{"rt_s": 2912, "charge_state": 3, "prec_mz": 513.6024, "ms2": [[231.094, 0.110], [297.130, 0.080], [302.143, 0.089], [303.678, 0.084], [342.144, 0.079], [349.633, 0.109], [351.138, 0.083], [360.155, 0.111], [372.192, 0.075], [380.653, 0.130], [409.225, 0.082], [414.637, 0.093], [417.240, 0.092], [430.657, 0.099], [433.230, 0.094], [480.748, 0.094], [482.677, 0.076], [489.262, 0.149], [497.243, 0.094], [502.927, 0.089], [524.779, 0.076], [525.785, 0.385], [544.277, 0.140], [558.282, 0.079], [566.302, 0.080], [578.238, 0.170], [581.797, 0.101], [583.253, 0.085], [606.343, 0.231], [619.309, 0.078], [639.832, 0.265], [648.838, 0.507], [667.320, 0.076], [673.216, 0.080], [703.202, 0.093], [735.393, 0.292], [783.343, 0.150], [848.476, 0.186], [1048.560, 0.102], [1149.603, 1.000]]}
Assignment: EIFTAELEKTETK, almost certain
Modified residues: none
Elemental formula: C68H111N15O25
Calculated monoisotopic mass: 1537.7876 Da
Mass error: -1.4 ppm
Matched intensity: 56%
Bonds covered: 8 of 12
Protein: DNA polymerase I (polA, A5FJH6)
Order not shown by the fragments: E1-I2, K9-T10, E11-K13
Annotation: y5 = 606.343 | y5^2 = 303.678 | y6 = 735.393 | y7 = 848.476 | y8^2 = 489.262 | y9 = 1048.560 | y9^2 = 524.779 | y10 = 1149.603 | y11^2 = 648.838 | b10^2 = 581.797 | y8-17^2 = 480.748 | y10-18^2 = 566.302 | y11-18^2 = 639.832 | b3-18 = 372.192 | b5-18 = 544.277

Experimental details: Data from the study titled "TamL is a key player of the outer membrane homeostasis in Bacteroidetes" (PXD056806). The sample was taken from Flavobacterium johnsoniae. Sample conditions: medium: CYE medium. The proteins were cleaved with trypsin. Mass spectrometer used: timsTOF Pro.